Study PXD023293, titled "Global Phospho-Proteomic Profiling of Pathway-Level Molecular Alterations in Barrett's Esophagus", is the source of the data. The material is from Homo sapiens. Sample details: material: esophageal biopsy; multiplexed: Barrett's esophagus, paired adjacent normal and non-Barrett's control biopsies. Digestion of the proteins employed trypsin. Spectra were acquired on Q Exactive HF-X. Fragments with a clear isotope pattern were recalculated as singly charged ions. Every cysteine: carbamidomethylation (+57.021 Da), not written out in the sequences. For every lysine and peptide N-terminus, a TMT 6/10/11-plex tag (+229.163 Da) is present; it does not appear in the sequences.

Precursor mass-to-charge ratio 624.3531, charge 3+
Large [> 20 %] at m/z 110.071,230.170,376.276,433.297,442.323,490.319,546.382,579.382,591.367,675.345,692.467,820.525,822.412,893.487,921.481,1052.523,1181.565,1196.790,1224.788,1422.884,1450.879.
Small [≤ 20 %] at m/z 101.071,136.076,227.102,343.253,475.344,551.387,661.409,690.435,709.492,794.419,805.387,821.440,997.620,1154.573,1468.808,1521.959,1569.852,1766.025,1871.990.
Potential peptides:
1. IVHLQETCDLGK	0.99
Modifications: only the fixed ones
Formula: C76[13C]8H141N19[15N]2O24S
Mass error: -0.7 ppm
Bonds covered: 10 of 11
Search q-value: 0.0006
Protein's organism: Homo sapiens
Order not shown by the fragments: E6-T7
Fragment matches:
m/z 376.28: y1 +K
m/z 433.30: y2 +G
m/z 546.38: y3 +L
m/z 661.41: y4 +D
m/z 821.44: y5 +C
m/z 343.25: b1 +I
m/z 442.32: b2 +V
m/z 579.38: b3 +H
m/z 692.47: b4 +L
m/z 820.53: b5 +Q
m/z 551.39: a3
m/z 101.07: Imm-Q
m/z 110.07: Imm-H
m/z 230.17: tag ion